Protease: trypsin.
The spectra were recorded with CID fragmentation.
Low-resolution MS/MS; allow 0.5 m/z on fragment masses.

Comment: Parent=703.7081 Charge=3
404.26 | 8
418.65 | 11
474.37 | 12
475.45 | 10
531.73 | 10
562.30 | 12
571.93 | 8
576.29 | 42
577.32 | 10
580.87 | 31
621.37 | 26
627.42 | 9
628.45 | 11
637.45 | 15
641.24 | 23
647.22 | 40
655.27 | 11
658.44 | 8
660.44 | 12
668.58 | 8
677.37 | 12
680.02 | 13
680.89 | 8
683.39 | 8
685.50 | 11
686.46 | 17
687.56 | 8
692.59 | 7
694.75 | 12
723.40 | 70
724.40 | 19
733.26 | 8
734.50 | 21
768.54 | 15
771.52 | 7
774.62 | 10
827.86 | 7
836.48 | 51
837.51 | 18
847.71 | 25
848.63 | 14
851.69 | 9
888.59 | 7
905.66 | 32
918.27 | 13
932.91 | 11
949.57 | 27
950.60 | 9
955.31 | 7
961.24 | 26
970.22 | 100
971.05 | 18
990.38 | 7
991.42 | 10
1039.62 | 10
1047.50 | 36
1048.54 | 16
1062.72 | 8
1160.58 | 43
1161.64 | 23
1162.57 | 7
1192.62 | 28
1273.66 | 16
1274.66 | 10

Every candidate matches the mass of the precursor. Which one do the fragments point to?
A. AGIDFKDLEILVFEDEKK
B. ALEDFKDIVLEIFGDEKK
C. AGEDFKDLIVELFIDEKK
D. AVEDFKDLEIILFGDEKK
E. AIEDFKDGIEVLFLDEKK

Result: D, AVEDFKDLEIILFGDEKK. Matched fragment ions of the b and y series: 3 for A, 9 for B, 3 for C, 20 for D and 4 for E.

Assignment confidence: secure, 99%
Interpreted peaks: y3 (404.26), y5 (576.29), y6 (723.40), y7 (836.48), y8 (949.57), y9 (1062.72), y9^2 (531.73), y13^2 (774.62), y15^2 (905.66), y16^2 (970.22), y16^3 (647.22), b5 (562.30), b9 (1047.50), b10 (1160.58), b10^2 (580.87), b11 (1273.66), b11^2 (637.45), b17^3 (655.27), b10-H2O^2 (571.93), b11-H2O^2 (628.45), y5 iso1 (577.32), y6 iso1 (724.40), y7 iso1 (837.51), y8 iso1 (950.60), b9 iso1 (1048.54), b10 iso1 (1161.64), b11 iso1 (1274.66)